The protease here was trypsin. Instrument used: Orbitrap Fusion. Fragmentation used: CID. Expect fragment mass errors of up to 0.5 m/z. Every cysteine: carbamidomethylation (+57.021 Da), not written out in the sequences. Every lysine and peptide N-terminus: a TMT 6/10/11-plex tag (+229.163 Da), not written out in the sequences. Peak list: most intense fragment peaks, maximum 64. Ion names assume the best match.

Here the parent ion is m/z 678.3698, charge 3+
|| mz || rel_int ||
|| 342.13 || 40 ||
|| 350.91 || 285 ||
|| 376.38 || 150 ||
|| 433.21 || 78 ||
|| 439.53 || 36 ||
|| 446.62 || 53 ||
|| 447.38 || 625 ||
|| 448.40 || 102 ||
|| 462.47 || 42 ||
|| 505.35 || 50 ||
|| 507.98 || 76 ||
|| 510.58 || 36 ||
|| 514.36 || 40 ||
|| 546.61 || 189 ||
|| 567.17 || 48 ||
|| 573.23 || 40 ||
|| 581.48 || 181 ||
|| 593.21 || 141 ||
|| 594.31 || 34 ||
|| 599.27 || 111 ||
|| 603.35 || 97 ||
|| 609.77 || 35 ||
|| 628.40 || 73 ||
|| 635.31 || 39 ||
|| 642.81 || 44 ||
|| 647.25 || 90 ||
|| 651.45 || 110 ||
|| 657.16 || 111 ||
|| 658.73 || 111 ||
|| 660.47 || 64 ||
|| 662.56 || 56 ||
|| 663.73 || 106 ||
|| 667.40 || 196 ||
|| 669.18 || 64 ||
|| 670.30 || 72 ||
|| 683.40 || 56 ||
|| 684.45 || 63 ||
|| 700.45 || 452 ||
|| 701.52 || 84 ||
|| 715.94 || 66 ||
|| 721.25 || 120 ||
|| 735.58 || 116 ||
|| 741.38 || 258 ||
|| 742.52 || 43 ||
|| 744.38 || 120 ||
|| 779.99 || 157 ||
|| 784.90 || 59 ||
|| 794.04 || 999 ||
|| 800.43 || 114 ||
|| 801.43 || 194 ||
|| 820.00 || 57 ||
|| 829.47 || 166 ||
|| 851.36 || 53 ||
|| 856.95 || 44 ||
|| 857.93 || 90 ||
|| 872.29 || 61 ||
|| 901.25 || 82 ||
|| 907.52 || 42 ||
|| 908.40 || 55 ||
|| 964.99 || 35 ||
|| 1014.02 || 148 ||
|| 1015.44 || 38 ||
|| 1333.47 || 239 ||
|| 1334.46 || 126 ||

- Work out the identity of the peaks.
  376.38: y1 | 447.38: y2 | 546.61: y3 | 603.35: y4 | 700.45: y5 | 350.91: y5^2+ | 510.58: y8^2+ | 567.17: y9^2+ | 647.25: y10^2+ | 514.36: b3 | 628.40: b4 | 741.38: b5 | 901.25: b6 | 507.98: b7^2+ | 581.48: b8^2+ | 609.77: b9^2+ | 1333.47: b10 | 667.40: b10^2+ | 715.94: b11^2+ | 744.38: b12^2+ | 794.04: b13^2+ | 829.47: b14^2+ | 683.40: y5-NH3 | 735.58: b12-H2O^2+ | 784.90: b13-H2O^2+ | 448.40: y2 isotope | 701.52: y5 isotope | 742.52: b5 isotope | 1334.46: b10 isotope

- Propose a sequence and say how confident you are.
  #1 GNINICLM(ox)GDPGVAK (high, 99%)

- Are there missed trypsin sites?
  None.